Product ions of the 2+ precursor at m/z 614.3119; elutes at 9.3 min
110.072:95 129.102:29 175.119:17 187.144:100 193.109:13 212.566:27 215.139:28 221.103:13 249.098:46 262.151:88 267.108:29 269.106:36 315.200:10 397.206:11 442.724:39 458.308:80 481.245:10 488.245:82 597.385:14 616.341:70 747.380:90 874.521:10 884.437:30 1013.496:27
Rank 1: TLEHMKPESR [0.99]
PTMs: none | Calculated mass: 1226.6078 Da | Precursor mass error: +1.2 ppm | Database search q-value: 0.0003 | Precursor neutral mass: 1226.609 Da
Peak annotations: 110.072 (H immonium) | 175.119 (y1+) | 187.144 (a2+) | 215.139 (b2+) | 249.098 (int(EH-H2O)) | 262.151 (y2+) | 267.108 (int(EH)) | 269.106 (int(HM)) | 442.724 (y7++) | 481.245 (b4+) | 488.245 (y4+) | 616.341 (y5+) | 747.380 (y6+) | 884.437 (y7+)

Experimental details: Taxon: Hyphomicrobium sp. MC8b. Experimental condition: strain: MC8b; material: cells; medium: mineral minimal medium; time: exponential phase; genome: PRJEB40967. The digesting enzyme was trypsin. Recorded on Q Exactive HF.